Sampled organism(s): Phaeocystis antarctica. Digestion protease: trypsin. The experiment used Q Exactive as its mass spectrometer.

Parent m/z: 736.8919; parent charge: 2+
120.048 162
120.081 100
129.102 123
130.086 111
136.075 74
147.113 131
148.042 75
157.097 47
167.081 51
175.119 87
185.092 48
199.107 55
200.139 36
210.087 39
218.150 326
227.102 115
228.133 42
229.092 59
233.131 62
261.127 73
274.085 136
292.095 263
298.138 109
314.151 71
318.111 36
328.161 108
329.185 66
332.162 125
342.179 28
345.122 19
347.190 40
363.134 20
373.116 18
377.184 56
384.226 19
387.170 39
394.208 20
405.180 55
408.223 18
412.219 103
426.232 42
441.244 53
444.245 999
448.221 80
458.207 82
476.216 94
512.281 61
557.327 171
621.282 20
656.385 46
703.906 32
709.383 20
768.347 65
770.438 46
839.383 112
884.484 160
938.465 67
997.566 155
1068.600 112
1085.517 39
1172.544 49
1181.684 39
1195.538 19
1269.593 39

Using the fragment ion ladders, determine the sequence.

The precursor has m/z 736.8919 and charge 2+, which gives a neutral mass of 1471.769 Da.

We read the y series from the C-terminus, starting from water plus a proton (19.018):
y1 147.113: +128.095 = K
y2 218.150: +71.037 = A
y3 347.190: +129.040 = E
y4 444.245: +97.055 = P
y5 557.327: +113.082 = L/I
y7 770.438: +213.111 = possibly G + R, or N + V
y8 884.484: +114.046 = N
y9 997.566: +113.082 = L/I
y10 1068.600: +71.034 = A
y11 1181.684: +113.084 = L/I
From: last y ion; to: whole peptide (MH+); difference: 291.09 = a gap, left open

b series, reading in from the N-terminus, initial value a proton (1.007):
b? 292.095: +291.088 = possibly C(+57.02) + M
b? 405.180: +113.085 = L/I
b? 476.216: +71.036 = A

Result: {291.088}LALN{213.111}LPEAK, incomplete where a mass is shown. Each L may be isoleucine.

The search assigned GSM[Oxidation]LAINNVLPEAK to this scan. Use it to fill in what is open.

291.088 = GSM[Oxidation] (calculated 291.089)
213.111 = NV (calculated 213.111)
The whole peptide comes to 1471.770 Da, against 1471.769 measured.

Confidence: 99%
Annotated peaks: 147.113 y1 +K, 218.150 y2 +A, 347.190 y3 +E, 444.245 y4 +P, 557.327 y5 +L, 770.438 y7 +NV, 884.484 y8 +N, 997.566 y9 +I, 1068.600 y10 +A, 1181.684 y11 +L, 292.095 b3 +GSM[Oxidation], 405.180 b4 +L, 476.216 b5 +A, 129.102 y1-H2O, 130.086 y1-NH3, 200.139 y2-H2O, 329.185 y3-H2O, 426.232 y4-H2O, 274.085 b3-H2O, 387.170 b4-H2O, 412.219 b5-CH4SO, 458.207 b5-H2O, 377.184 a4, 448.221 a5, 199.107 internal PE-CO, 227.102 internal PE, 228.133 internal IN, 229.092 internal NN, 233.131 internal M[Oxidation]L-CO, 261.127 internal M[Oxidation]L, 298.138 internal PEA, 328.161 internal NNV, 332.162 internal M[Oxidation]LA, 342.179 internal INN, 441.244 internal INNV